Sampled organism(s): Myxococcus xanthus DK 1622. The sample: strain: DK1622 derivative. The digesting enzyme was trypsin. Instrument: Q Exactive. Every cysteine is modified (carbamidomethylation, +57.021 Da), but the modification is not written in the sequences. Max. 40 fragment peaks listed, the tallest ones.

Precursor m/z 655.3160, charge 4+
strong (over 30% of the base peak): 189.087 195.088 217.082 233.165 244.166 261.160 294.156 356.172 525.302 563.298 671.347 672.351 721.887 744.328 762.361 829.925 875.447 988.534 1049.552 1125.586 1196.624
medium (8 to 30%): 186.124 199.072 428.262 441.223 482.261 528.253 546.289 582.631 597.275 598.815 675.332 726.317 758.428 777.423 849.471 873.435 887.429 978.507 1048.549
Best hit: GHVFSSETDSEVFAHLISEELER, 99%
Monoisotopic mass: 2617.2296 Da
Intensity explained: 63%
Bond coverage: 16 of 22
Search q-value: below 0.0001
Protein: Glutamine--fructose-6-phosphate aminotransferase [isomerizing] (glmS, A0AAE6FX39)
Position in protein: 115-137
Measured neutral mass: 2617.235 Da
Stretches of unproven order: G1-H2, S6-E7, S10-E11, E20-R23
Fragment annotation: y_4 546.29 | y_5 675.33 | y_6 762.36 | y_7 875.45 | y_8 988.53 | y_9 1125.59 | y_9 2+ 563.30 | y_10 1196.62 | y_10 2+ 598.82 | y_11 2+ 672.35 | y_12 2+ 721.89 | y_14 2+ 829.93 | y_15 2+ 887.43 | b_2 195.09 | b_3 294.16 | b_4 441.22 | b_5 528.25 | b_7 744.33 | b_6-H2O 597.28 | b_7-H2O 726.32 | SE-CO internal 189.09 | SE-H2O internal 199.07 | SE internal 217.08 | FAH internal 356.17